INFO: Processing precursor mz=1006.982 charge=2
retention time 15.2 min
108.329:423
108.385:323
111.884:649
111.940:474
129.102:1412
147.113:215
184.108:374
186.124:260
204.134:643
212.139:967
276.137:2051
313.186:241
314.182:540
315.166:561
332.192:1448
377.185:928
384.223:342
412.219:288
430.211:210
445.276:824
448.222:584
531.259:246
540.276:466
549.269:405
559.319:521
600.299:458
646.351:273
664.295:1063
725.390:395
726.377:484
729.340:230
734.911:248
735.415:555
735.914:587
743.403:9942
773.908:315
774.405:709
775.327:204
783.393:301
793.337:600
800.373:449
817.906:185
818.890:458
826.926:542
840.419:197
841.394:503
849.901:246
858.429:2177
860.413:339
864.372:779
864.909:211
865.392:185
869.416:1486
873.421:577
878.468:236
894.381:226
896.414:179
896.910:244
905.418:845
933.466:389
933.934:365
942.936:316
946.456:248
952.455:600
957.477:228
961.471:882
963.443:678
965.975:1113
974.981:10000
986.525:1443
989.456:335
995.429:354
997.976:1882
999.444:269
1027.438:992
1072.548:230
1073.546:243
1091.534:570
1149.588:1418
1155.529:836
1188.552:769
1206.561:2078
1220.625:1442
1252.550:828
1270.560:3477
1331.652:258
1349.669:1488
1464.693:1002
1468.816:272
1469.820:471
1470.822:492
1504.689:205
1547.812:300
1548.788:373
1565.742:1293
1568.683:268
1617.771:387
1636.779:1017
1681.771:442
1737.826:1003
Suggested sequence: M[Oxidation]KTATDEAYKDPSNLQGK
Chance of being right: 99%
PTMs: oxidation on M1 | Elemental formula: C84H137N23O32S | Theoretical neutral mass: 2011.9521 Da | Protein: Spectrin alpha chain, non-erythrocytic 1 (SPTAN1, Q13813) | Order not shown by the fragments: none
Annotated peaks: 129.102 y1-H2O, 147.113 y1, 186.124 y2-H2O, 204.134 y2, 212.139 b2-CH4SO, 276.137 b2, 313.186 b3-CH4SO, 314.182 y3-H2O, 315.166 y3-NH3, 332.192 y3, 377.185 b3, 384.223 b4-CH4SO, 412.219 internal-PSNL, 430.211 b4-H2O, 445.276 y4, 448.222 b4, 531.259 b5-H2O, 540.276 internal-PSNLQ, 549.269 b5, 559.319 y5, 600.299 b6-CH4SO, 646.351 y6, 664.295 b6, 725.390 y7-H2O, 726.377 y7-NH3, 729.340 b7-CH4SO, 743.403 y7, 775.327 b7-H2O, 793.337 b7, 800.373 b8-CH4SO, 818.890 y15++, 840.419 y8-H2O, 841.394 b15++, 858.429 y8, 860.413 y16-H2O++, 864.372 b8, 869.416 y16++, 896.414 b16-H2O++, 896.910 b16-NH3++, 905.418 b16++, 933.466 y17++, 933.934 b17++, 963.443 b9-CH4SO, 974.981 precursor-CH4SO++, 986.525 y9, 997.976 precursor-H2O++, 999.444 a9, 1027.438 b9, 1091.534 b10-CH4SO, 1149.588 y10, 1155.529 b10, 1206.561 b11-CH4SO, 1220.625 y11, 1252.550 b11-H2O, 1270.560 b11, 1331.652 y12-H2O, 1349.669 y12, 1464.693 y13, 1504.689 b14-CH4SO, 1565.742 y14, 1568.683 b14, 1617.771 b15-CH4SO, 1636.779 y15, 1681.771 b15, 1737.826 y16

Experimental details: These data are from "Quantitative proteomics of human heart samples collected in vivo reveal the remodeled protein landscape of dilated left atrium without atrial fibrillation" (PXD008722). This one is from Homo sapiens. Sample details: material: right atrium biopsy; clinical group: mitral valve regurgitation; fraction: 10. Proteolysis: trypsin. Spectra from Q Exactive, fragmentation method HCD.